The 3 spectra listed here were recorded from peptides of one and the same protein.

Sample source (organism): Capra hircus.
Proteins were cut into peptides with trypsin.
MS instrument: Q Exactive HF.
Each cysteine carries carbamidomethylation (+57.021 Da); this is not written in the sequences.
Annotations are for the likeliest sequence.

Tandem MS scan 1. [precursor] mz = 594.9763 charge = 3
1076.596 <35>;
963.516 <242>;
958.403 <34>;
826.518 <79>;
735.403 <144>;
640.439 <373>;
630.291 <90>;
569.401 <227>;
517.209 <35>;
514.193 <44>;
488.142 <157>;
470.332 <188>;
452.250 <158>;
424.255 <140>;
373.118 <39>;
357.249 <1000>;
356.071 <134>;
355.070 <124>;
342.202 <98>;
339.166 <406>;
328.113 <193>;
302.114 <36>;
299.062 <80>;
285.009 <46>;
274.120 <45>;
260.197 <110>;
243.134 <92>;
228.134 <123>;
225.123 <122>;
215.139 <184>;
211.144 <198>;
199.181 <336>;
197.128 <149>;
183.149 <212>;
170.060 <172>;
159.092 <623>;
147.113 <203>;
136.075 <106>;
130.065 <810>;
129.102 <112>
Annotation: 147.113 is y1+ +K, 260.197 is y2+ +I, 357.249 is y3+ +P, 470.332 is y4+ +I, 569.401 is y5+ +V, 640.439 is y6+ +A, 826.518 is y7+ +W, 243.134 is b2+ +EL, 630.291 is b5+ +NIC, 129.102 is y1-H2O+, 225.123 is b2-H2O+, 339.166 is b3-H2O+, 452.250 is b4-H2O+, 215.139 is a2+, 183.149 is internal-IP-CO, 211.144 is internal-IP, 228.134 is internal-LN, 274.120 is internal-IC, 302.114 is internal-DW, 328.113 is internal-PDD, 373.118 is internal-CPD, 488.142 is internal-CPDD, 514.193 is internal-PDDW, 159.092 is imm(W)
Best candidate: ELNICPDDWAVIPIK (99%)

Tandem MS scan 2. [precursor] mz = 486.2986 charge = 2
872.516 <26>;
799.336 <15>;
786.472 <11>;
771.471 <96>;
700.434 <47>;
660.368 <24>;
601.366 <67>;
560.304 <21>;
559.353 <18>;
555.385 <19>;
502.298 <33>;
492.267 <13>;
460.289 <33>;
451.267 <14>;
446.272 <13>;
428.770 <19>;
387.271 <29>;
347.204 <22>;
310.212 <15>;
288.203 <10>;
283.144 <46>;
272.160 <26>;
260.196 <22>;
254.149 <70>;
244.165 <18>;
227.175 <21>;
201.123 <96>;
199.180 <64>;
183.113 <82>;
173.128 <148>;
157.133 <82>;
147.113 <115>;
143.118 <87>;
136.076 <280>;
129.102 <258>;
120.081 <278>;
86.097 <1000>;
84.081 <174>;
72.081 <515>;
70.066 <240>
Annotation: 288.203 is y2+ +IR, 387.271 is y3+ +V, 502.298 is y4+ +D, 601.366 is y5+ +V, 700.434 is y6+ +V, 771.471 is y7+ +A, 872.516 is y8+ +T, 201.123 is b2+ +VT, 272.160 is b3+ +A, 183.113 is b2-H2O+, 254.149 is b3-H2O+, 173.128 is a2+, 244.165 is a3+, 72.081 is imm(V), 86.097 is imm(L/I)
Best candidate: VTAVVDVIR (99%)

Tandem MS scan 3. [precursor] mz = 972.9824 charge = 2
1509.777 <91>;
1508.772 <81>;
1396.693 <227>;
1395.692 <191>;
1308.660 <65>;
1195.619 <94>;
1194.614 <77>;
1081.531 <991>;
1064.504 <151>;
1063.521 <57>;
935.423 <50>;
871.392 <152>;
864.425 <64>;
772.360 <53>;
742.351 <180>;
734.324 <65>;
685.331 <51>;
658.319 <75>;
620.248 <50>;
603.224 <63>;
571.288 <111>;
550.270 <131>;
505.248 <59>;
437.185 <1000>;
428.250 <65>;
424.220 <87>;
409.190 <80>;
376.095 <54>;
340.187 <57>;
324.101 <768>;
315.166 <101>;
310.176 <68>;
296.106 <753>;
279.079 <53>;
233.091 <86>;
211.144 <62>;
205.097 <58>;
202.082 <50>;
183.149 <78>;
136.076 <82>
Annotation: 310.176 is y2+ +YK, 424.220 is y3+ +N, 571.288 is y4+ +F, 685.331 is y5+ +N, 742.351 is y6+ +G, 871.392 is y7+ +E, 1081.531 is y9+ +PI, 1194.614 is y10+ +I, 1308.660 is y11+ +N, 1395.692 is y12+ +S, 1508.772 is y13+ +L, 324.101 is b2+ +CY, 437.185 is b3+ +L, 550.270 is b4+ +L, 864.425 is b7+ +SNI, 1063.521 is y9-H2O+, 1064.504 is y9-NH3+, 734.324 is b6-NH3+, 296.106 is a2+, 409.190 is a3+, 183.149 is internal-IP-CO, 202.082 is internal-SN, 211.144 is internal-IP, 315.166 is internal-LSN, 340.187 is internal-PIE, 428.250 is internal-LLSN, 658.319 is internal-PIEGNF, 136.076 is imm(Y), 1195.619 is y10+ M+1, 1396.693 is y12+ M+1, 1509.777 is y13+ M+1
Best candidate: CYLLSNIPIEGNFNYK (99%)

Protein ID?
Prolactin-induced protein (LOC102181752, A0A8C2NDA6).

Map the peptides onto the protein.
CYLLSNIPIEGNFNYK (79-94), VTAVVDVIR (119-127), ELNICPDDWAVIPIK (128-142).

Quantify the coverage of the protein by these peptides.
Residue count: 40 covered of 153 total (26%).